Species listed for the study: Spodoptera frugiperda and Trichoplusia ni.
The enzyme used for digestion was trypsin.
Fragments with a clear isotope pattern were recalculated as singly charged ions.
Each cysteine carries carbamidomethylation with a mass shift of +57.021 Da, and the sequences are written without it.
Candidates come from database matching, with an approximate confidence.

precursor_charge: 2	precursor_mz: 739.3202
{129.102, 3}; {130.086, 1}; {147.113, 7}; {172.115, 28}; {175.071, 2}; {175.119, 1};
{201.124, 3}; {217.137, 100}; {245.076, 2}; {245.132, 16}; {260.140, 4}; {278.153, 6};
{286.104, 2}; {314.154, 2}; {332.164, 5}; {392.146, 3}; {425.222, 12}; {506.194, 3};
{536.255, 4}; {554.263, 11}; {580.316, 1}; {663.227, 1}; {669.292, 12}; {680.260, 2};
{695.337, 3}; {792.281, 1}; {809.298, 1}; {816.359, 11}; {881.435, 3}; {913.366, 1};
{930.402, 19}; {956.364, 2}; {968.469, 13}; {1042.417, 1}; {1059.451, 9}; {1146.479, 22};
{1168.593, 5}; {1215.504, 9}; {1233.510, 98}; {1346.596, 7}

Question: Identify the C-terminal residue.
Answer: K, that is, lysine.

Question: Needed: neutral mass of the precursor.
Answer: Applying (m/z − 1.00728) × 2 yields 1476.626 Da.

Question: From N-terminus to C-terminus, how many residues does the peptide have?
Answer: 12 residues in total.

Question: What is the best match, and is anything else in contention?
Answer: MISSENFDEFMK
Confidence: 99%

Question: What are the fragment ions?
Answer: 147.113: y1; 278.153: y2; 425.222: y3; 554.263: y4; 669.292: y5; 816.359: y6; 930.402: y7; 1059.451: y8; 1146.479: y9; 1233.510: y10; 1346.596: y11; 245.132: b2; 332.164: b3; 129.102: y1-H2O; 130.086: y1-NH3; 536.255: y4-H2O; 1042.417: y8-NH3; 1215.504: y10-H2O; 314.154: b3-H2O; 217.137: a2; 175.071: internal SS; 201.124: internal IS; 245.076: internal DE; 392.146: internal FDE

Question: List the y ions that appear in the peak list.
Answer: y1, y2, y3, y4, y5, y6, y7, y8, y9, y10 and y11.

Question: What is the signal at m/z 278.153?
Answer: m/z 278.153 represents y2, namely the last 2 residues (MK), charge 1+.

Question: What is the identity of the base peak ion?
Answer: At m/z 217.137: a2, corresponding to the first 2 residues (MI), charge 1+, minus CO.